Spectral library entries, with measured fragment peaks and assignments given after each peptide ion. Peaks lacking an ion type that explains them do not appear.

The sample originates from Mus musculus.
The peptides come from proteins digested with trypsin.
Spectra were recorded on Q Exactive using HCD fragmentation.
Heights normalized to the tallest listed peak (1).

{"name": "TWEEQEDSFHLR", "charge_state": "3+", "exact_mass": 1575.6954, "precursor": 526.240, "mz": [110.072, 120.081, 159.092, 175.119, 213.136, 235.107, 240.098, 241.082, 258.108, 259.091, 260.140, 288.135, 288.203, 316.130, 330.185, 387.698, 389.184, 425.262, 443.216, 452.224, 507.244, 507.739, 516.252, 571.766, 580.773, 636.287, 645.292, 659.363, 774.391, 885.424, 903.433, 1014.465, 1031.491, 1160.535], "intensity": [0.11, 0.16, 0.23, 0.35, 0.06, 0.08, 0.14, 0.26, 0.13, 0.07, 1.00, 0.48, 0.35, 0.06, 0.10, 0.09, 0.11, 0.42, 0.06, 0.05, 0.22, 0.40, 0.05, 0.17, 0.08, 0.21, 0.10, 0.45, 0.47, 0.06, 0.50, 0.10, 0.18, 0.05], "label": ["Imm-H", "Imm-F", "Imm-W", "y1", "y3²⁺", "internal SF", "internal EQ-H2O", "internal EE-H2O", "internal EQ", "internal EE", "a2", "b2", "y2", "internal WE", "y5²⁺", "y6²⁺", "a3", "y3", "y7-H2O²⁺", "y7²⁺", "y8-H2O²⁺", "y8-NH3²⁺", "y8²⁺", "y9-H2O²⁺", "y9²⁺", "y10-H2O²⁺", "y10²⁺", "y5", "y6", "y7-H2O", "y7", "y8-NH3", "y8", "y9"]}
Est. probability: 99%